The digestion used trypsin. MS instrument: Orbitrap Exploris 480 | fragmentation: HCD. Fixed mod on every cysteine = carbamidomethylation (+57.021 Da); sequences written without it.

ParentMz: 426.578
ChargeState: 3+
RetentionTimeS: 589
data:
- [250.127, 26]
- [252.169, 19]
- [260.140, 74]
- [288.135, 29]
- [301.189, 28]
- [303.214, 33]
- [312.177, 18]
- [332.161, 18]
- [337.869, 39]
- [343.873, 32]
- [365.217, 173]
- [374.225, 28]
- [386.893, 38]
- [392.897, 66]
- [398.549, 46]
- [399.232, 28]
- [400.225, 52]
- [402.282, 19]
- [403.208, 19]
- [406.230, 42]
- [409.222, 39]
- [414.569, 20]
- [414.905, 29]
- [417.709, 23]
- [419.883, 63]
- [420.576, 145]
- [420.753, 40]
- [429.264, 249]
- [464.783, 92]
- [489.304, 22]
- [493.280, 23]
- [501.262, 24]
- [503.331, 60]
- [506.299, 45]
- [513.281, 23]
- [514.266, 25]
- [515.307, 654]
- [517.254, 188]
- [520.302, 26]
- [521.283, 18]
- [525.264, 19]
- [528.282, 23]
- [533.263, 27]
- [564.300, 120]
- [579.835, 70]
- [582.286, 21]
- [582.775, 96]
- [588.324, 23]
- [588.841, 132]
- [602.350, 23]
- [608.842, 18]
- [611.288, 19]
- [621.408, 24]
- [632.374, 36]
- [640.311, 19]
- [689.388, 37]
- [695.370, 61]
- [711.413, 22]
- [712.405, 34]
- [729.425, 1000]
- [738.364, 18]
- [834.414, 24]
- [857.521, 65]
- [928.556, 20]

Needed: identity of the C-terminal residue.
Residue: arginine (R).

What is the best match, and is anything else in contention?
TFTAKPETVKR
Est. probability: 0.99
Not ruled out: none in contention

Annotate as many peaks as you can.
- y4^2+, 252.169
- internal TAK, 301.189
- y2, 303.214
- b3-H2O, 332.161
- y9^3+, 343.873
- y6^2+, 365.217
- y10^3+, 392.897
- y3, 402.282
- p-H2O^3+, 420.576
- y7-NH3^2+, 420.753
- y7^2+, 429.264
- y8^2+, 464.783
- y4, 503.331
- y9-H2O^2+, 506.299
- y9^2+, 515.307
- y10-H2O^2+, 579.835
- y10^2+, 588.841
- y5, 632.374
- y6-H2O, 711.413
- y6-NH3, 712.405
- y6, 729.425
- y7, 857.521
- y8, 928.556